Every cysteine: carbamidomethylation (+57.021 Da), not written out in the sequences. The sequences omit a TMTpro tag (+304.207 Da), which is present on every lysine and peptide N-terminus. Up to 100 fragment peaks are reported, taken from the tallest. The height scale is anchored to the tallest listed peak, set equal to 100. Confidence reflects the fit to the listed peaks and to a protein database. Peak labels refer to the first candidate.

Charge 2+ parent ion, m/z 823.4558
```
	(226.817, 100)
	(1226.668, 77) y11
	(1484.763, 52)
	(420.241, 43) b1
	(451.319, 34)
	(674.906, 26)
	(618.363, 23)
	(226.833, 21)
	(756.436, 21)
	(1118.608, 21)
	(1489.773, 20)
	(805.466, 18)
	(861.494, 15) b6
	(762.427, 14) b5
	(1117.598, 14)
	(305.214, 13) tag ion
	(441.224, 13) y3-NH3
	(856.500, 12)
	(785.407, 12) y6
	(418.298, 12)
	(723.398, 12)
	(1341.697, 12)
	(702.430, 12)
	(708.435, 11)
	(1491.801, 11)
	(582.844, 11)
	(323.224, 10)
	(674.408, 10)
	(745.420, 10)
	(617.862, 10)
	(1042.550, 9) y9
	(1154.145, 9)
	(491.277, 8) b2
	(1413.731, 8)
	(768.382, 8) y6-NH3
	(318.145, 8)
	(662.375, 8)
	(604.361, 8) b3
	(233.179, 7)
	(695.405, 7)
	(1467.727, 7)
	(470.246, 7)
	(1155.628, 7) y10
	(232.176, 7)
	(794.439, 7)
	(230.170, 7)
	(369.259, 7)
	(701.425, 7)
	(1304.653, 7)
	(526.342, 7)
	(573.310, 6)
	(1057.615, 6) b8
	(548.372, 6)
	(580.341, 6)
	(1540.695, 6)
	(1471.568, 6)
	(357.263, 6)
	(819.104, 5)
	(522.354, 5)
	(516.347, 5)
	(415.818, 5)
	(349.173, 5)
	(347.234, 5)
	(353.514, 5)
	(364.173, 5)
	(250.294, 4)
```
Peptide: N[+0.9840]AISAVPVMPWR (confidence 99%)
Modifications: deamidation on N1; Molecular formula: C69[13C]7H121N17[15N]2O19S; Calculated mass: 1644.8982 Da; Precursor error: -0.7 ppm; Intensity explained: 26%; Precursor neutral mass: 1644.897 Da; Order not fixed by the main ion series: S4-A5, P7-V8, M9-R12

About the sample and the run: The proteins underwent trypsin digestion. Instrument of acquisition: Orbitrap Fusion Lumos.